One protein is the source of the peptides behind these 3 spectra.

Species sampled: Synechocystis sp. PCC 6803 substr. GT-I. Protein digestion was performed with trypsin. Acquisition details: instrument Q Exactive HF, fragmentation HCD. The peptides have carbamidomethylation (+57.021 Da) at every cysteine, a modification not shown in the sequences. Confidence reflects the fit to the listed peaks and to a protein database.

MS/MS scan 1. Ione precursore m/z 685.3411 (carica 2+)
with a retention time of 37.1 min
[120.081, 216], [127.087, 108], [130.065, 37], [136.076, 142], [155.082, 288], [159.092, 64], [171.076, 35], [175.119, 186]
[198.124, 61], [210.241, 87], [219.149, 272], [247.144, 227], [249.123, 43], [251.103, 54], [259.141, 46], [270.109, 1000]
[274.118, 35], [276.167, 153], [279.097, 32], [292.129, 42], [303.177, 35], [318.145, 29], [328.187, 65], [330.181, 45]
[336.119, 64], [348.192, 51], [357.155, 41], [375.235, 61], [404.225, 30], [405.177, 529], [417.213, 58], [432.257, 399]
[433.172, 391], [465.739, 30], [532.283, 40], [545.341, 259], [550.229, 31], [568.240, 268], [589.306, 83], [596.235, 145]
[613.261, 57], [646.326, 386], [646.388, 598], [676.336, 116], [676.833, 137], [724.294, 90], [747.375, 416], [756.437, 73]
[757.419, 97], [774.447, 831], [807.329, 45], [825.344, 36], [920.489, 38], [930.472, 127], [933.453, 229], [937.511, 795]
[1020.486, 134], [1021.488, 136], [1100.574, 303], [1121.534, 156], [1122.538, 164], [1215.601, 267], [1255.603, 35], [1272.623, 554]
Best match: PGDYYQTLGVTR 99%
Interpreted peaks: 175.12 = y1, 276.17 = y2, 375.24 = y3, 432.26 = y4, 545.34 = y5, 646.39 = y6, 774.45 = y7, 937.51 = y8, 1100.57 = y9, 1215.60 = y10, 1272.62 = y11, 155.08 = b2, 270.11 = b3, 433.17 = b4, 596.24 = b5, 724.29 = b6, 825.34 = b7, 259.14 = y2-NH3, 756.44 = y7-H2O, 757.42 = y7-NH3, 920.49 = y8-NH3, 1255.60 = y11-NH3, 807.33 = b7-H2O, 127.09 = a2, 405.18 = a4, 568.24 = a5, 676.34 = parent-H2O 2+, 676.83 = parent-NH3 2+, 251.10 = internal-DY-CO, 279.10 = internal-DY, 292.13 = internal-YQ, 336.12 = internal-GDY, 136.08 = imm Y
Another precursor seems to contribute: VFTSWTGGGAAASR (2+), giving 247.14 = b2, 348.19 = b3, 404.23 = y4, 532.28 = y6, 589.31 = y7, 646.33 = y8, 747.38 = y9, 933.45 = y10, 1020.49 = y11, 1121.53 = y12

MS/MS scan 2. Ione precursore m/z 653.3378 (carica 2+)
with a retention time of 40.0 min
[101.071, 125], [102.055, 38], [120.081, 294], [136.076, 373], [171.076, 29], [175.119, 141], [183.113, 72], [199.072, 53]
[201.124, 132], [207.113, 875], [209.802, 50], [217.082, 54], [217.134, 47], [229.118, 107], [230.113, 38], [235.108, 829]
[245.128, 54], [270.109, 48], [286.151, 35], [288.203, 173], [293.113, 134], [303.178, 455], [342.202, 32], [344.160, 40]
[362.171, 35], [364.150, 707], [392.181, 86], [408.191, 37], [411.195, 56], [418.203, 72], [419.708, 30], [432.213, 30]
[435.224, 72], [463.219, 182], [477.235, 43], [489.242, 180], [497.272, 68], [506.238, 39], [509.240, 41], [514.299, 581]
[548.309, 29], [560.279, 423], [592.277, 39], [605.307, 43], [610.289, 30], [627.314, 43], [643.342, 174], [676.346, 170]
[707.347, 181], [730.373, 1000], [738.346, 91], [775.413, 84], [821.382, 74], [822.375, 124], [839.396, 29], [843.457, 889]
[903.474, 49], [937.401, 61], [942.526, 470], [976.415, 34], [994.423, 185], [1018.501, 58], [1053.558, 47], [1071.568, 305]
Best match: AYEVLSEPEIR 99%
Interpreted peaks: 175.12 = y1, 288.20 = y2, 514.30 = y4, 643.34 = y5, 730.37 = y6, 843.46 = y7, 942.53 = y8, 1071.57 = y9, 235.11 = b2, 364.15 = b3, 463.22 = b4, 497.27 = y4-NH3, 1053.56 = y9-H2O, 207.11 = a2, 435.22 = a4, 183.11 = internal-LS-H2O, 199.07 = internal-SE-H2O, 201.12 = internal-LS, 217.08 = internal-SE, 229.12 = internal-EV, 293.11 = internal-YE, 342.20 = internal-EVL, 392.18 = internal-YEV, 102.06 = imm E, 136.08 = imm Y

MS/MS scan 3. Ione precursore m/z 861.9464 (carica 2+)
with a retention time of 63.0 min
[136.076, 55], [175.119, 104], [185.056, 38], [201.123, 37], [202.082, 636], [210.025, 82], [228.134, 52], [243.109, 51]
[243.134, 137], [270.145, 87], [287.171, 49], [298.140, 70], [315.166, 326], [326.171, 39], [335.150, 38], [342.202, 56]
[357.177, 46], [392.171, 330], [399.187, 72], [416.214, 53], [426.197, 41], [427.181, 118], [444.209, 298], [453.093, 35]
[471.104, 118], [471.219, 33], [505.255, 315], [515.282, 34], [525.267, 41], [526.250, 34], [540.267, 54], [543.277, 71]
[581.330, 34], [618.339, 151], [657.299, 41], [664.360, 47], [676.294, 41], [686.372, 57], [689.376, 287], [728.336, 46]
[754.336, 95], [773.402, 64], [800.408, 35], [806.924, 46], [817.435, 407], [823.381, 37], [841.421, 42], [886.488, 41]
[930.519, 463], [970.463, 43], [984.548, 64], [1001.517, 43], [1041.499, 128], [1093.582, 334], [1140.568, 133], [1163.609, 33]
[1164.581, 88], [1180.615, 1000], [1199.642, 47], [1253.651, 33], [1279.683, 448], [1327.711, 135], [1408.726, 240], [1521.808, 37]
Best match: SNLEVSYLQAILGCR 99%
Interpreted peaks: 175.12 = y1, 335.15 = y2, 392.17 = y3, 505.26 = y4, 618.34 = y5, 689.38 = y6, 817.44 = y7, 930.52 = y8, 1093.58 = y9, 1180.62 = y10, 1279.68 = y11, 1408.73 = y12, 1521.81 = y13, 202.08 = b2, 315.17 = b3, 444.21 = b4, 543.28 = b5, 800.41 = y7-NH3, 185.06 = b2-NH3, 298.14 = b3-NH3, 426.20 = b4-H2O, 427.18 = b4-NH3, 525.27 = b5-H2O, 526.25 = b5-NH3, 287.17 = a3, 416.21 = a4, 515.28 = a5, 228.13 = internal-NL, 243.13 = internal-LE, 342.20 = internal-LEV, 357.18 = internal-NLE, 136.08 = imm Y

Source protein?
Chaperone protein DnaJ 1 (dnaJ1, Q55505).

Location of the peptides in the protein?
PGDYYQTLGVTR (2-13), AYEVLSEPEIR (51-61), SNLEVSYLQAILGCR (274-288).

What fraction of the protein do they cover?
The coverage comes to 38 of 377 residues, or 10%.